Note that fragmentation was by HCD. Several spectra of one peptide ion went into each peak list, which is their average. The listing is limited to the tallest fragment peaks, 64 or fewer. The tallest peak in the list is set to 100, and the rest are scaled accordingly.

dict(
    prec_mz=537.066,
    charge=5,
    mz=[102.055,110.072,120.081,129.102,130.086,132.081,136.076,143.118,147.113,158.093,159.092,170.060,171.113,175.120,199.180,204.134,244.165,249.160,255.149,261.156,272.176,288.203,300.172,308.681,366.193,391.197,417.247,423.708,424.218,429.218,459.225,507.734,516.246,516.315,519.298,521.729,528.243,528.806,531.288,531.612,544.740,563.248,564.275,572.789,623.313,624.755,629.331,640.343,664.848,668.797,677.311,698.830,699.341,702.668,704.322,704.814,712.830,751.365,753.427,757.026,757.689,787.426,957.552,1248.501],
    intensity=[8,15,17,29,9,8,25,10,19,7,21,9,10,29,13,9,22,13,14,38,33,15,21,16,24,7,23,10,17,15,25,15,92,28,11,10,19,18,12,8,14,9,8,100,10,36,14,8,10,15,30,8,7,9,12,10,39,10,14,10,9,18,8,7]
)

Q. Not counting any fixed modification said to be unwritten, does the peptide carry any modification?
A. Yes, this peptide has carbamidomethylation on C9.

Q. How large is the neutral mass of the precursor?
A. 2680.294 Da, found by subtracting 1.00728 from the m/z and multiplying the difference by 5.

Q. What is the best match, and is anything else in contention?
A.
1. WLLYSAHHC[Carbamidomethyl]GQAIINADDEVGRR	99%

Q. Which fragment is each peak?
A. {"immonium E": 102.06, "immonium H": 110.07, "y3^3": 130.09, "immonium Y": 136.08, "y1-NH3": 158.09, "immonium W": 159.09, "y1": 175.12, "a2": 272.18, "b2": 300.17, "y5^2": 308.68, "y6^2": 366.19, "y7^2": 423.71, "y8^2": 459.23, "y9-NH3^2": 507.73, "y9^2": 516.25, "y10-NH3^2": 564.28, "y10^2": 572.79, "y11^2": 629.33, "y12^2": 664.85, "b11-NH3^2": 668.80, "b11^2": 677.31, "y19^3": 702.67, "b12-NH3^2": 704.32, "b12-NH3^2 isotope": 704.81, "b12^2": 712.83, "y20^3": 757.03}

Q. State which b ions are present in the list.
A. b2, b11 and b12.

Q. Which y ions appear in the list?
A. y1, y3, y5, y6, y7, y8, y9, y10, y11, y12, y19 and y20.

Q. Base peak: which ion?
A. m/z 572.789 = y10^2; the last 10 residues (INADDEVGRR), charge 2+.